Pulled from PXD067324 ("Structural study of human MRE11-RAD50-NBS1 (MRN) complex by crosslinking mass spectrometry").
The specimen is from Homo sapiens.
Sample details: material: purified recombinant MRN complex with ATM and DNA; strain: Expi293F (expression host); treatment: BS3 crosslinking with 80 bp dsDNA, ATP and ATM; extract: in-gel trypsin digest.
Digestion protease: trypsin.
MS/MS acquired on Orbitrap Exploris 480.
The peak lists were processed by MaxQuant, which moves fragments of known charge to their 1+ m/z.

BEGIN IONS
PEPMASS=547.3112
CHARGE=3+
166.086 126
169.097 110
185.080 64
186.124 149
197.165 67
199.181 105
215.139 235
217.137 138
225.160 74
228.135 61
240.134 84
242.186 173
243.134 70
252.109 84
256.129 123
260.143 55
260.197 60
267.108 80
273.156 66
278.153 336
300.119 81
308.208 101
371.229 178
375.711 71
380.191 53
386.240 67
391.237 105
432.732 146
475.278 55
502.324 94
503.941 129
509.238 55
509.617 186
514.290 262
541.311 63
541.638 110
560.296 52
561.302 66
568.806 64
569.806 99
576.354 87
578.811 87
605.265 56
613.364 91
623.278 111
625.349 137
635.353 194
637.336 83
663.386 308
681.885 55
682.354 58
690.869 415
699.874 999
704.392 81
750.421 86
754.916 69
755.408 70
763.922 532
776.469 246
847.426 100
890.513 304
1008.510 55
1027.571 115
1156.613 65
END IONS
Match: LKEIEHNLSK[+57.0215]IMK (75%) / anything else (25%)
Matched peaks: 278.153 is y2; 391.237 is y3; 576.354 is y4; 663.386 is y5; 776.469 is y6; 890.513 is y7; 1027.571 is y8; 514.290 is y8²⁺; 1156.613 is y9; 578.811 is y9²⁺; 635.353 is y10²⁺; 699.874 is y11²⁺; 763.922 is y12²⁺; 509.617 is y12³⁺; 242.186 is b2; 371.229 is b3; 750.421 is b6; 375.711 is b6²⁺; 432.732 is b7²⁺; 625.349 is b10²⁺; 681.885 is b11²⁺; 260.143 is y2-H2O; 569.806 is y9-H2O²⁺; 690.869 is y11-H2O²⁺; 754.916 is y12-H2O²⁺; 755.408 is y12-NH3²⁺; 225.160 is b2-NH3; 847.426 is b7-NH3; 541.311 is precursor-H2O³⁺; 541.638 is precursor-NH3³⁺; 215.139 is internal EI-CO; 228.135 is internal NL; 243.134 is internal EI; 252.109 is internal HN; 267.108 is internal EH; 273.156 is internal SK[+57.0215]; 380.191 is internal IEH; 386.240 is internal LSK[+57.0215]; 509.238 is internal EIEH